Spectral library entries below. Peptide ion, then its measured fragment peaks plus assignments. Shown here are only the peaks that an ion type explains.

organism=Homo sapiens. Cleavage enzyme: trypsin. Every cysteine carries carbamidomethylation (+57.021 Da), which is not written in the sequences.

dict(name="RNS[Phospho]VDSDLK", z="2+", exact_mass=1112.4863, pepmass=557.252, mass=[1113.4940,508.2610,756.3256,854.3082,967.3929,260.2011,652.2440,554.2781,836.2982,869.4065,548.7407,462.2557,548.2465,676.3537,624.2558,243.1734,837.2717,949.3756], rel=[1.00,0.28,0.17,0.16,0.09,0.07,0.06,0.06,0.06,0.05,0.04,0.03,0.03,0.02,0.02,0.02,0.02,0.02], label=["prec","prec-H3PO4^2+","b7-H3PO4","b7","b8","y2","b5","b5-H3PO4","b7-H2O","b8-H3PO4","prec-NH3^2+","y4","prec-H2O^2+","y6","a5","y2-NH3","b7-NH3","b8-H2O"])
ID confidence: 98%

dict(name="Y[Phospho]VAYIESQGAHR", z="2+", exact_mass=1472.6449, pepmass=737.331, mass=[1473.6532,1131.5554,784.3715,897.4559,577.2036,655.3275,315.1087,440.2397,414.1424,688.3406,728.8322,343.1110,1060.5171,477.2318,566.2747,690.2880,348.1924,728.3251,819.3466,449.2382], rel=[1.00,0.39,0.39,0.18,0.12,0.11,0.10,0.10,0.10,0.05,0.05,0.05,0.04,0.04,0.03,0.03,0.03,0.03,0.02,0.02], label=["prec","y10","y7","y8","b4","y6","a2","y4","b3","prec-H3PO4^2+","prec-H2O^2+ M+1","b2","y9","internal AYIE","y10^2+","b5","internal AYI","prec-H2O^2+","b6","y8^2+"])
ID confidence: 99%

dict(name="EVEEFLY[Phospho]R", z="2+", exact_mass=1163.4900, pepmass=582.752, mass=[936.3901,807.3426,678.3053,531.2335,918.3808,259.0932,789.3294,418.1465,401.1221,469.1906,487.1983,241.0840,340.1497,634.2790,616.2595], rel=[1.00,0.81,0.62,0.47,0.37,0.21,0.20,0.12,0.11,0.10,0.09,0.09,0.08,0.07,0.04], label=["y6","y5","y4","y3","y6-H2O","internal EE","y5-H2O","y2","y2-NH3","b4-H2O","b4","internal EE-H2O","b3-H2O","b5","b5-H2O"])
ID confidence: 99%